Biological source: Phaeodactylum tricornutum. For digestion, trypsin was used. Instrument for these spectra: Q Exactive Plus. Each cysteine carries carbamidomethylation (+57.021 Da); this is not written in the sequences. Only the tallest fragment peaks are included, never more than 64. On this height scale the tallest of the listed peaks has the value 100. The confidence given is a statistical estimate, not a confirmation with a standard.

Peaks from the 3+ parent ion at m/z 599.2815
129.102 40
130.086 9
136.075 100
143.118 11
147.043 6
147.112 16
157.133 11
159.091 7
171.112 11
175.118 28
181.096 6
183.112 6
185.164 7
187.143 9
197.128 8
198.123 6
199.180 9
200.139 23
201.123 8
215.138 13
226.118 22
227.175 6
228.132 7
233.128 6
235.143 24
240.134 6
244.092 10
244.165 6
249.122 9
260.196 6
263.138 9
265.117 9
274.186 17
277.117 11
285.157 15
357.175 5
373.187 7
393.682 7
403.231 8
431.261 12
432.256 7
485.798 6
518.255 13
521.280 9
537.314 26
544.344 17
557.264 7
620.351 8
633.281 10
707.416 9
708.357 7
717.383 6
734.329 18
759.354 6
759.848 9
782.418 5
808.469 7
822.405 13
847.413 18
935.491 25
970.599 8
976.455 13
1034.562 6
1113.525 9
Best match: YPQFFHELTDDEVR
Conf.: very strong, 99%
Elemental formula: C82H114N20O26
Theoretical neutral mass: 1794.8213 Da
Mass error: +0.8 ppm
Intensity explained: 33%
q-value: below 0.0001
Protein: Uncharacterized protein (PTTT1_LOCUS27385, A0A8J9X7Q4)
Neutral mass: 1794.823 Da
Assigned peaks:
129.102 40 unknown
130.086 9 unknown
136.075 100 Imm-Y
143.118 11 unknown
147.043 6 unknown
147.112 16 unknown
157.133 11 unknown
159.091 7 unknown
171.112 11 unknown
175.118 28 y1+
181.096 6 unknown
183.112 6 unknown
185.164 7 unknown
187.143 9 unknown
197.128 8 unknown
198.123 6 unknown
199.180 9 unknown
200.139 23 unknown
201.123 8 unknown
215.138 13 unknown
226.118 22 unknown
227.175 6 unknown
228.132 7 unknown
233.128 6 a2+
235.143 24 unknown
240.134 6 unknown
244.092 10 unknown
244.165 6 unknown
249.122 9 unknown
260.196 6 unknown
263.138 9 unknown
265.117 9 unknown
274.186 17 y2+
277.117 11 unknown
285.157 15 unknown
357.175 5 unknown
373.187 7 internal PQF
393.682 7 unknown
403.231 8 y3+
431.261 12 unknown
432.256 7 unknown
485.798 6 unknown
518.255 13 y4+
521.280 9 unknown
537.314 26 unknown
544.344 17 unknown
557.264 7 y9++
620.351 8 unknown
633.281 10 y5+
707.416 9 unknown
708.357 7 unknown
717.383 6 unknown
734.329 18 y6+
759.354 6 y12-H2O++
759.848 9 y12-NH3++
782.418 5 unknown
808.469 7 unknown
822.405 13 unknown
847.413 18 y7+
935.491 25 unknown
970.599 8 unknown
976.455 13 y8+
1034.562 6 unknown
1113.525 9 unknown